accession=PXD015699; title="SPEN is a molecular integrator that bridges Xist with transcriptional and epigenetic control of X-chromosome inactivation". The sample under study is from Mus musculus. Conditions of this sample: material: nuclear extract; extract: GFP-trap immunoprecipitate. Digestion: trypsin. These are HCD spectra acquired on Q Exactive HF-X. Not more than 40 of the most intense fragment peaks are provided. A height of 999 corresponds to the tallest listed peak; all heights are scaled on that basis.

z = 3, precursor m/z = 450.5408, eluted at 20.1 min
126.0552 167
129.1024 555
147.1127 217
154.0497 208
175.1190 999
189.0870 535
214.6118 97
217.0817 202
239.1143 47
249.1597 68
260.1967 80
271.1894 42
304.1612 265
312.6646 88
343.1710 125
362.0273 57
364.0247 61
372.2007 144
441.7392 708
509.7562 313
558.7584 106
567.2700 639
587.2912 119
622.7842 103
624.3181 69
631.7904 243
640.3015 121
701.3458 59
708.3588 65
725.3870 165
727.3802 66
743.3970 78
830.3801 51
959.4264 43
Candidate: SEDDRWKEER (very strong)
Chemical formula: C55H84N18O22 | Theoretical neutral mass: 1348.6008 Da | Error: -0.1 ppm | Bonds covered: 5 of 9 | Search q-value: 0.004
What each peak is:
126.0552 167 ?
129.1024 555 ?
147.1127 217 ?
154.0497 208 ?
175.1190 999 y1
189.0870 535 a2
214.6118 97 ?
217.0817 202 b2
239.1143 47 ?
249.1597 68 ?
260.1967 80 ?
271.1894 42 ?
304.1612 265 y2
312.6646 88 ?
343.1710 125 ?
362.0273 57 ?
364.0247 61 ?
372.2007 144 ?
441.7392 708 ?
509.7562 313 y7++
558.7584 106 y8-NH3++
567.2700 639 y8++
587.2912 119 ?
622.7842 103 y9-H2O++
624.3181 69 ?
631.7904 243 y9++
640.3015 121 ?
701.3458 59 ?
708.3588 65 ?
725.3870 165 ?
727.3802 66 ?
743.3970 78 ?
830.3801 51 ?
959.4264 43 ?